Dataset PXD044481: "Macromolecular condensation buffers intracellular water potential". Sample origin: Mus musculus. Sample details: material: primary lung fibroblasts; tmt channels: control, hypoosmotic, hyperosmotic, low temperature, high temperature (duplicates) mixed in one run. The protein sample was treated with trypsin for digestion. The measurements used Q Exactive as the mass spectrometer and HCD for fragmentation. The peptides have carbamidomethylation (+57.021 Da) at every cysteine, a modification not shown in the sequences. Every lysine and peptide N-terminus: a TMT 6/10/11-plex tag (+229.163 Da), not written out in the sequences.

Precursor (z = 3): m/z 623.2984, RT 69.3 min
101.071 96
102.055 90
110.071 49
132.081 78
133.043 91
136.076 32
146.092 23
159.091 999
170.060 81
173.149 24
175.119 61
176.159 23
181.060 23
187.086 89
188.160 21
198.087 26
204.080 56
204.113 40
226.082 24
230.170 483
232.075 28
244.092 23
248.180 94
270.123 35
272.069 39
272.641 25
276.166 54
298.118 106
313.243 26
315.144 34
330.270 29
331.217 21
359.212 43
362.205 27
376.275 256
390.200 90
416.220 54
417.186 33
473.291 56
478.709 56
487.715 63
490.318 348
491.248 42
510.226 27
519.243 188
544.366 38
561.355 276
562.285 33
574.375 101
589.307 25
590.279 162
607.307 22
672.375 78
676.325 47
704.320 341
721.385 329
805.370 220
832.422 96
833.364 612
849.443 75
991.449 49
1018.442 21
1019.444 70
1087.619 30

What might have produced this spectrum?
1. CEANEWQCANK	99%

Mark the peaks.
159.091 immonium W, 833.364 b5, 230.170 cleaved tag, 490.318 y2, 704.320 b4, 721.385 y4, 561.355 y3, 376.275 y1, 805.370 a5, 519.243 b2, 590.279 b3, 832.422 y5-NH3, 101.071 immonium Q, 133.043 immonium C(cam), 390.200 b1, 102.055 immonium E, 849.443 y5, 1019.444 b6, 204.080 internal CA-CO, 473.291 y2-NH3, 991.449 a6, 676.325 a4, 491.248 a2, 315.144 internal WQ, 562.285 a3, 232.075 internal CA, 362.205 a1, 226.082 internal NE-H2O, 244.092 internal NE

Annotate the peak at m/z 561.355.
m/z 561.355 = y3; the last 3 residues (ANK), charge 1+.

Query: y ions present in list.
y1, y2, y3, y4 and y5.

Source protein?
Low-density lipoprotein receptor-related protein 2 (Lrp2, A2ARV4), residues 3596 to 3606.